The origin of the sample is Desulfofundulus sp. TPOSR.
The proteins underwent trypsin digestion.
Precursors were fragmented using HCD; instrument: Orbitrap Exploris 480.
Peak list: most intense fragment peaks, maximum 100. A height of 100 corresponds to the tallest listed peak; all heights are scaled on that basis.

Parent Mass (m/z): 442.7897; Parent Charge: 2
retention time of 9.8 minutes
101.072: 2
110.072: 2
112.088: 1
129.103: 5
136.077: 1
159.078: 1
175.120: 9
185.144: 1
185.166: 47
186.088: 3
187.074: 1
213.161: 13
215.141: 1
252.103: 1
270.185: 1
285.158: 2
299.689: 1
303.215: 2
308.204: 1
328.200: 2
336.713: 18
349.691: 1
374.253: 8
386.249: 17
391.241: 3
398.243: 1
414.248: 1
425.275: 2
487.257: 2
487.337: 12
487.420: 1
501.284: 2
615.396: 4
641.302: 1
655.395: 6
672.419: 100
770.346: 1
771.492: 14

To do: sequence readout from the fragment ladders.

The neutral mass calculated from the precursor m/z 442.7897 and charge 2+ is 883.565 Da.

y-ion ladder, read starting at the C-terminus, from H2O plus a proton (19.018):
y1 175.120: +156.102 = R
y2 303.215: +128.095 = K
y3 374.253: +71.038 = A
y4 487.337: +113.084 = L/I
y5 615.396: +128.059 = Q
y6 672.419: +57.023 = G
y7 771.492: +99.073 = V
Mass difference, last y ion to MH+: 113.08 = L/I

Reading from the N-terminal end, the b series starts at a proton (1.007):
b2 213.161: +212.154 = maybe L/I + V; order not shown
b3 270.185: +57.024 = G
b4 398.243: +128.058 = Q

The sequence assigned to this spectrum is LVGQLAKR, and its computed mass is 883.560 Da. The ladders do not distinguish L from I.

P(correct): 99%
Explained peaks: {"y1": 175.120, "y2": 303.215, "y3": 374.253, "y4": 487.337, "y5": 615.396, "y5^2": 308.204, "y6": 672.419, "y6^2": 336.713, "y7": 771.492, "y7^2": 386.249, "b2": 213.161, "b3": 270.185, "b4": 398.243, "y5-NH3^2": 299.689, "y6-NH3": 655.395, "y6-NH3^2": 328.200, "a2": 185.166, "internal GQ": 186.088, "internal VGQ": 285.158, "Q immonium": 101.072, "R-NH3 immonium": 112.088}